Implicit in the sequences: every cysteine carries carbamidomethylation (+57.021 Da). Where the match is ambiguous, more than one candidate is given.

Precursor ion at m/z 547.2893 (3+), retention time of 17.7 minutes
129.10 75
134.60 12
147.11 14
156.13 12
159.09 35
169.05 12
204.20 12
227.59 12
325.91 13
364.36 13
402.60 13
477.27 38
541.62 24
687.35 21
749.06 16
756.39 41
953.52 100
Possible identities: {"KDEWKPAERPQQK": 0.90}
PTMs: none | Chemical formula: C72H114N22O22 | Error: -1.1 ppm | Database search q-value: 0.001 | From protein: Titin isoform X1 (LOC113495447, A0A7E5VNR1) | Protein's organism: Trichoplusia ni | Stretches of unproven order: D2-K5, P6-Q12
Assigned peaks:
| m/z | ion |
|---|---|
| 129.10 | y1-H2O |
| 147.11 | y1 |
| 159.09 | immonium W |
| 477.27 | y8++ |
| 541.62 | prec-NH3+++ |
| 687.35 | b5 |
| 756.39 | y12++ |
| 953.52 | y8 |

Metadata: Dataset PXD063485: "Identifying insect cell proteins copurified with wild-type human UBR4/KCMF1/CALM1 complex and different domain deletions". organism=Trichoplusia ni. The sample: strain: High Five cells; material: purified recombinant human UBR4/KCMF1/CALM1 complex with copurified insect proteins; extract: HisTrap affinity and size-exclusion purification. The proteins underwent trypsin digestion. Note that the data were acquired on Orbitrap Exploris 480 with HCD fragmentation.